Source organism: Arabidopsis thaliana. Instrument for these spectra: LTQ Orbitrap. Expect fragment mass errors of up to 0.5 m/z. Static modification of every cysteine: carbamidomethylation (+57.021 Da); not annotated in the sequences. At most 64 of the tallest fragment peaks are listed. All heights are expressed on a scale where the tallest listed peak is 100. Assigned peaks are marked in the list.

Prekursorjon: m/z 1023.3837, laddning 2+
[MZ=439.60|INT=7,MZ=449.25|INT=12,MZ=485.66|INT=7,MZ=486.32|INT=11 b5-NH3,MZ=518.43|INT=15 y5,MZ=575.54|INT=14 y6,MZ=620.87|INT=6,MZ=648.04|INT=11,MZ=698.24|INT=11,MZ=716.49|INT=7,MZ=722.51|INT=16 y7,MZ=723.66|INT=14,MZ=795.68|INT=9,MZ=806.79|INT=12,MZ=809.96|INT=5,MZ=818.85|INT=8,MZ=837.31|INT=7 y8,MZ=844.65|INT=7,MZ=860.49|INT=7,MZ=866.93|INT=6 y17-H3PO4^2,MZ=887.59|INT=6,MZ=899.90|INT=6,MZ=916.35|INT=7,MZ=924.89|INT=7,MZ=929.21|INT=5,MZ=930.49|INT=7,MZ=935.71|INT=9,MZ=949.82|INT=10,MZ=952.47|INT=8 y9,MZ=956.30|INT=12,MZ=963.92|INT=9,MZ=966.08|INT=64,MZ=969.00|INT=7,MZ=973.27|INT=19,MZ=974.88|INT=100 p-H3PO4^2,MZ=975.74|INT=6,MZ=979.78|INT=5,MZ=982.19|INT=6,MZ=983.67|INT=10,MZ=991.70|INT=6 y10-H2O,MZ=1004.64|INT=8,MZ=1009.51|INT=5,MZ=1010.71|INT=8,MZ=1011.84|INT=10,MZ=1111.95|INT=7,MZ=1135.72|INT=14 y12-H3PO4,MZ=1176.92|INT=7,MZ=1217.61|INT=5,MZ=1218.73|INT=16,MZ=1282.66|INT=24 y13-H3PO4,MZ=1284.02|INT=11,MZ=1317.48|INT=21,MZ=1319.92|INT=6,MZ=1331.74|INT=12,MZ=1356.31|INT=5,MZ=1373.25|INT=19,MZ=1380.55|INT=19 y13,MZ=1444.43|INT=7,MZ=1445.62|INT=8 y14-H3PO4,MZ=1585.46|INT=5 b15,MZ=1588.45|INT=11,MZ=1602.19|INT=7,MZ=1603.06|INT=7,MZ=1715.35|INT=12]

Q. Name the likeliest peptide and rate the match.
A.
  SQDGDYFGS[Phospho]GDDFGGNTAR, high

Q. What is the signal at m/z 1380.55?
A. m/z: 1380.55 | Ion: y13 | Description: the last 13 residues (FGSGDDFGGNTAR), charge 1+